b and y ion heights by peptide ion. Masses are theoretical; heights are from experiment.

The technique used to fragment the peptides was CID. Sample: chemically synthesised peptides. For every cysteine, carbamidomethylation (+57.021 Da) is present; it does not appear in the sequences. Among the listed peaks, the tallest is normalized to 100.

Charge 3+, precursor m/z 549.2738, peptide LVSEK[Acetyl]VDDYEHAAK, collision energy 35
213.1598:5 b2
359.6796:1 y6 2+
524.2407:7 y9 2+
609.2935:3 y10 2+
673.8148:3 y11 2+
717.3308:100 y12 2+
766.8650:5 y13 2+

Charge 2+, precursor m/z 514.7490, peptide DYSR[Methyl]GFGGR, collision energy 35
279.0975:1 b2
370.6718:2 b6 2+
375.7039:2 y7 2+
436.2303:3 y4
457.2356:100 y8 2+
493.2518:10 y5
536.2463:1 b4
740.3362:2 b6
797.3577:1 b7
854.3792:3 b8

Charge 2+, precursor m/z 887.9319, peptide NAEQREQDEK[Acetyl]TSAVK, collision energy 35
315.1299:2 b3
317.2183:5 y3
404.2504:9 y4
443.1885:2 b4
505.2980:11 y5
524.2695:1 y9 2+
599.2896:8 b5
635.7866:6 b10 2+
666.8413:2 y11 2+
675.4036:15 y6
686.3104:11 b11 2+
728.3322:9 b6
729.8264:6 b12 2+
730.8706:49 y12 2+
765.3450:9 b13 2+
795.3919:10 y13 2+
804.4462:80 y7
814.8792:8 b14 2+
830.9105:4 y14 2+
856.3907:14 b7
919.4731:8 y8
971.4177:100 b8
1047.5317:6 y9
1100.4603:27 b9
1176.5742:7 y10
1270.5658:20 b10
1332.6754:1 y11
1371.6135:9 b11
1458.6455:5 b12
1460.7340:2 y12
1529.6826:15 b13
1628.7511:14 b14

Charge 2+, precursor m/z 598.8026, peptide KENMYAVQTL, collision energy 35
233.1496:28 y2
361.2082:41 y3
460.2766:23 y4
482.7315:5 b8 2+
503.2282:21 b4
531.3137:23 y5
533.2553:97 b9 2+
666.2916:33 b5
694.3770:18 y6
737.3287:36 b6
825.4175:3 y7
836.3971:100 b7
964.4557:74 b8
1065.5034:8 b9

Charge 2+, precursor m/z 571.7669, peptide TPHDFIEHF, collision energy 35
303.1452:1 y2
472.7167:100 y7 2+
489.2274:5 b8 2+
521.2430:2 y8 2+
692.3402:2 y5
807.3672:2 y6
944.4261:1 y7

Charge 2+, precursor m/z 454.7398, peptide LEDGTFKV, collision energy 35
243.1339:44 b2
246.1812:4 y2
276.1630:3 y5 2+
358.1609:11 b3
393.2496:4 y3
396.2003:17 b7 2+
398.1978:2 y7 2+
415.1823:2 b4
494.2973:2 y4
516.2300:3 b5
551.3188:12 y5
663.2985:11 b6
666.3457:100 y6
791.3934:20 b7
795.3883:11 y7

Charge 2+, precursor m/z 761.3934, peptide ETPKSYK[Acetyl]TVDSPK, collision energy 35
244.1656:5 y2
331.1976:26 y3
438.7267:2 b7 2+
446.2245:3 y4
489.2505:2 b8 2+
545.2930:5 y5
597.8219:3 y10 2+
646.3406:100 y6
688.3406:5 b12 2+
696.8721:26 y12 2+
706.3406:1 b6
816.4462:8 y7
876.4462:1 b7
977.4938:2 b8
979.5095:12 y8
1066.5415:37 y9
1076.5623:1 b9
1191.5892:20 b10
1194.6365:3 y10
1278.6212:2 b11
1291.6892:6 y11

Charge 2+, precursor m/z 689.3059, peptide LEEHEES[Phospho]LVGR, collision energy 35
232.1404:53 y2
243.1339:14 b2
331.2088:43 y3
372.1765:11 b3
435.1919:2 y7 2+
444.2929:68 y4
503.7213:47 y8 2+
509.2354:41 b4
524.2051:5 b8 2+
568.2426:100 y9 2+
573.7394:5 b9 2+
602.2501:6 b10 2+
611.2913:23 y5
632.7639:21 y10 2+
638.2780:70 b5
740.3339:13 y6
767.3206:45 b6
869.3765:12 y7
934.3190:4 b7
1006.4354:27 y8
1047.4031:10 b8
1135.4779:4 y9
1146.4714:70 b9
1203.4929:18 b10

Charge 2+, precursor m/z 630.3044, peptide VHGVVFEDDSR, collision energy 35
237.1346:32 b2
262.1510:26 y2
294.1561:13 b3
377.1779:5 y3
393.2245:18 b4
492.2049:24 y4
580.7702:42 y10 2+
621.2474:21 y5
639.3613:4 b6
768.3159:37 y6
867.3843:45 y7
883.4308:5 b8
966.4527:9 y8
998.4578:32 b9
1023.4742:100 y9

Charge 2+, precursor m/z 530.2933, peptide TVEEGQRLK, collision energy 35
201.1234:33 b2
260.1969:12 y2
272.6819:2 y4 2+
301.1927:2 y5 2+
330.1660:15 b3
365.7140:14 y6 2+
400.6985:6 b7 2+
416.2980:18 y3
430.2352:100 y7 2+
457.2405:13 b8 2+
459.2086:14 b4
479.7694:37 y8 2+
516.2300:84 b5
544.3566:7 y4
601.3780:63 y5
644.2886:12 b6
730.4206:60 y6
800.3897:9 b7
859.4632:86 y7
913.4738:24 b8
958.5316:2 y8

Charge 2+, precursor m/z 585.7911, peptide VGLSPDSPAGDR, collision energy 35
270.1812:5 b3
347.1674:2 y3
357.2133:19 b4
407.6881:19 y8 2+
451.2041:23 y9 2+
454.2660:3 b5
507.7462:6 y10 2+
515.2573:10 y5
536.2569:7 y11 2+
569.2930:11 b6
602.2892:11 y6
656.3250:3 b7
717.3162:4 y7
814.3690:100 y8
824.4149:1 b9
901.4010:29 y9
996.4633:3 b11
1071.5065:2 y11

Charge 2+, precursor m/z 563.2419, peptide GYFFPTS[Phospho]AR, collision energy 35
221.0921:1 b2
368.1605:8 b3
453.1995:8 y7 2+
514.2021:100 y4
515.2289:30 b4
534.7311:11 y8 2+
611.2549:18 y5
612.2817:5 b5
758.3233:10 y6
880.3277:1 b7
905.3917:2 y7